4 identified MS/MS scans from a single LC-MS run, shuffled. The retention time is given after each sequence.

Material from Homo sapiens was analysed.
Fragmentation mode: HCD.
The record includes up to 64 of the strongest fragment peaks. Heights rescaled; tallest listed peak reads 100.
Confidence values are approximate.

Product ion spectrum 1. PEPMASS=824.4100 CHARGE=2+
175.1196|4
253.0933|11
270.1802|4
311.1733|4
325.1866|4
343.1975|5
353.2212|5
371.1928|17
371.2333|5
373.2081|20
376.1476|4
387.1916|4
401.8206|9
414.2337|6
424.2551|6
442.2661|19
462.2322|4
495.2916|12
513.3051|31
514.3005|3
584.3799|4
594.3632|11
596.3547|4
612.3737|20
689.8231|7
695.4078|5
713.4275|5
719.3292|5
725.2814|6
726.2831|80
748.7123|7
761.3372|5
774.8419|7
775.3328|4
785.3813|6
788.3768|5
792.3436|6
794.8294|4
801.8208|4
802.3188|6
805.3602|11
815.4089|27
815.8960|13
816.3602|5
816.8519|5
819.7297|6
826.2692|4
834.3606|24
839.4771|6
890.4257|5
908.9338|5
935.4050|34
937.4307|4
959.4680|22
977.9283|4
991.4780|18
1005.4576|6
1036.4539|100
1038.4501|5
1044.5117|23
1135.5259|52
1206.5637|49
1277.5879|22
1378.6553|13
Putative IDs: {"VGLTAAVTTDQETGER": 0.99}
Peak identities:
175.12,y1
462.23,y4
719.33,y6
834.36,y7
935.41,y8
1036.45,y9
1135.53,y10
1206.56,y11
1277.59,y12
1378.66,y13
689.82,y13++
270.18,b3
371.23,b4
442.27,b5
513.31,b6
612.37,b7
713.43,b8
816.36,y7-H2O
353.22,b4-H2O
424.26,b5-H2O
495.29,b6-H2O
594.36,b7-H2O
695.41,b8-H2O
584.38,a7
815.41,precursor-H2O++
815.90,precursor-NH3++
343.20,int GLTA
373.21,int AVTT
Retention time: 33.7 min

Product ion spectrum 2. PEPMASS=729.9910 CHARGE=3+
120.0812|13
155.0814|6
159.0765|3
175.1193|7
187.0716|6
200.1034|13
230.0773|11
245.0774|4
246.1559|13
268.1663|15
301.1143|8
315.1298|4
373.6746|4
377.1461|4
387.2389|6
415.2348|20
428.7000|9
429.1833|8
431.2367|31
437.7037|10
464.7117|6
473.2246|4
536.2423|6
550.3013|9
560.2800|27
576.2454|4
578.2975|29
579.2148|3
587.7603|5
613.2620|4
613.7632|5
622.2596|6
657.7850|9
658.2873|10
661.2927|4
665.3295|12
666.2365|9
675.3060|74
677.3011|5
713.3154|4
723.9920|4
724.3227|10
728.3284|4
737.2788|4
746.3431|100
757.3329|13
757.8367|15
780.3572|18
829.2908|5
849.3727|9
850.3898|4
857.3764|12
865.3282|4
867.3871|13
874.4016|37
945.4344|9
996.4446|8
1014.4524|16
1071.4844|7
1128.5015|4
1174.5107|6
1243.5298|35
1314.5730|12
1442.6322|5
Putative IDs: {"PGIFYSDSFGGDAQADEGQAR": 0.99}
Peak identities:
175.12,y1
246.16,y2
431.24,y4
560.28,y5
675.31,y6
746.34,y7
373.67,y7++
874.40,y8
437.70,y8++
945.43,y9
473.22,y9++
1174.51,y12
587.76,y12++
661.29,y13++
155.08,b2
268.17,b3
415.23,b4
578.30,b5
665.33,b6
780.36,b7
867.39,b8
1014.45,b9
1071.48,b10
1128.50,b11
1243.53,b12
1314.57,b13
1442.63,b14
728.33,y7-H2O
857.38,y8-NH3
428.70,y8-H2O++
464.71,y9-NH3++
849.37,b8-H2O
996.44,b9-H2O
387.24,a4
550.30,a5
723.99,precursor-H2O+++
724.32,precursor-NH3+++
159.08,int DA-CO
187.07,int DA
200.10,int AQ
230.08,int GGD
245.08,int DE
301.11,int GGDA
315.13,int DAQ
377.15,int FGGD
120.08,immonium F
Retention time: 45.5 min

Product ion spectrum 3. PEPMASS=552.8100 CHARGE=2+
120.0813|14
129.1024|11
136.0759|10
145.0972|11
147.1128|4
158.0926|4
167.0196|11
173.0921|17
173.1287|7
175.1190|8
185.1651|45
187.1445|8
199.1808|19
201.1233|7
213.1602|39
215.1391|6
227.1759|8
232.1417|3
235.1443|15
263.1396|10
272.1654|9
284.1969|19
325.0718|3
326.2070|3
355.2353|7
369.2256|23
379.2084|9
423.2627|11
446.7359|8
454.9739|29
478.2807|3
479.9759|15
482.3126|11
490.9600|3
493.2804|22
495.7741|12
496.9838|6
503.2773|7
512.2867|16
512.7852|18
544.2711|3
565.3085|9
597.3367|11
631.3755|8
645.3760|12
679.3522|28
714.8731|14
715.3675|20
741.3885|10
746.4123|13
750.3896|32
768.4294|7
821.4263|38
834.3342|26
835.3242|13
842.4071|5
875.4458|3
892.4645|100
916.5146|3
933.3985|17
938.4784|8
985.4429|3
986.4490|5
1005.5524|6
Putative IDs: {"VLAAANSVFGR": 0.99}
Peak identities:
175.12,y1
232.14,y2
379.21,y3
478.28,y4
565.31,y5
679.35,y6
750.39,y7
821.43,y8
892.46,y9
446.74,y9++
1005.55,y10
503.28,y10++
213.16,b2
284.20,b3
355.24,b4
158.09,y1-NH3
875.45,y9-NH3
185.17,a2
120.08,immonium F
Retention time: 39.3 min

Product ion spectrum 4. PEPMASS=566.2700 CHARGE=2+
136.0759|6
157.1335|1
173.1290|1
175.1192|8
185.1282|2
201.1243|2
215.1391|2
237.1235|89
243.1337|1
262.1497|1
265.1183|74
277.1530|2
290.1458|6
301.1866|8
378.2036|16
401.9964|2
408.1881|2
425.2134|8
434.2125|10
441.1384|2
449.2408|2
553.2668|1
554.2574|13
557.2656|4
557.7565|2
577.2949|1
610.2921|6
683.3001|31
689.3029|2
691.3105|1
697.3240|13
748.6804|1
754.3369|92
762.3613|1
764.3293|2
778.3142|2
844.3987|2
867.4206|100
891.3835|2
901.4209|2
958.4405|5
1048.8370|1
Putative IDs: {"TYIAEEYSR": 0.99}
Peak identities:
175.12,y1
262.15,y2
425.21,y3
554.26,y4
683.30,y5
754.34,y6
867.42,y7
434.21,y7++
265.12,b2
378.20,b3
449.24,b4
408.19,y3-NH3
237.12,a2
557.27,precursor-H2O++
557.76,precursor-NH3++
157.13,int IA-CO
185.13,int IA
277.15,int YI
136.08,immonium Y
Retention time: 30.0 min